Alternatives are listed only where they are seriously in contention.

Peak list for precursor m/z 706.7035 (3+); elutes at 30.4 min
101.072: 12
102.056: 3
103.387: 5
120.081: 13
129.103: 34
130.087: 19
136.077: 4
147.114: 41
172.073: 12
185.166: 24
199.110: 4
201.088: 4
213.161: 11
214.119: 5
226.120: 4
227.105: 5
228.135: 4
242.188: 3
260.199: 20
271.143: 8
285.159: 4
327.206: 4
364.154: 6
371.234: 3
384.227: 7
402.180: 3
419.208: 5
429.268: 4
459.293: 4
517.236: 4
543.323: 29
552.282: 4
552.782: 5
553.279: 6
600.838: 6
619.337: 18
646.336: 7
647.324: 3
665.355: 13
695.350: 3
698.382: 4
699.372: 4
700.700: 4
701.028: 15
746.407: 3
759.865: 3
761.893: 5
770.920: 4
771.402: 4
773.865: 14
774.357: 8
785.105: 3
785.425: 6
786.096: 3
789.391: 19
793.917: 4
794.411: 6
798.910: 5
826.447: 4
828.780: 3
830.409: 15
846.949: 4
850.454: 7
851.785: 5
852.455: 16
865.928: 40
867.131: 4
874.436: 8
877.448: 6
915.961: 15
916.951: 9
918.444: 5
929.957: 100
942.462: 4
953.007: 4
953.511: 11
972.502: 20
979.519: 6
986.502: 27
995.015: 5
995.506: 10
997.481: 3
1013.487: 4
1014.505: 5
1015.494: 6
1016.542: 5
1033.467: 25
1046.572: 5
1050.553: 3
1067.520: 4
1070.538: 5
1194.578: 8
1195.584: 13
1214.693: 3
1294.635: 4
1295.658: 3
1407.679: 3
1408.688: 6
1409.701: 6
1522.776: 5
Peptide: FDRLAADEDVERELAQIK
Est. probability: 99%
PTMs: none
Chemical formula: C91H148N26O32
Precursor error: +6.3 ppm
Intensity explained: 55%
Cleavages seen: 12 of 17
Protein: Phage shock protein A (C3Y92_03495, A0A4P6HHU5)
Position in protein: 204-221
Residues whose order the peaks leave open: F1-D2, A5-D7, V10-E11, R12-E13
Fragment ions:
147.114,y1
260.199,y2
459.293,y4
429.268,y7(2+)
543.323,y9(2+)
600.838,y10(2+)
665.355,y11(2+)
793.917,y14(2+)
850.454,y15(2+)
619.337,y16(3+)
419.208,b3
789.391,b7
918.444,b8
1033.467,b9
517.236,b9(2+)
773.865,b13(2+)
830.409,b14(2+)
865.928,b15(2+)
929.957,b16(2+)
986.502,b17(2+)
129.103,y1-H2O
130.087,y1-NH3
242.188,y2-H2O
371.234,y3-NH3
402.180,b3-NH3
700.700,prec-H2O(3+)
701.028,prec-NH3(3+)
101.072,imm. Q
102.056,imm. E
120.081,imm. F
Probable second peptide in the scan: FALMHVADGAPEMELSQAAK (3+, m/z 706.02): b6 699.372, y7 746.407, y8 877.448, b9 942.462

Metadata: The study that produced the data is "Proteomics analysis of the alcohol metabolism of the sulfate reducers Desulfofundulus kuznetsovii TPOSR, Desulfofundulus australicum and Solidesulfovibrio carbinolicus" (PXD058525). Experimental condition: material: cells; genotype: wild type; treatment: electron donor: ethanol; dose: 20 mM; medium: sulfate basal medium with cobalt and vitamin B12; time: mid-exponential phase. Digest: trypsin. The fragmentation method was HCD, and the measurements were made on Orbitrap Exploris 480.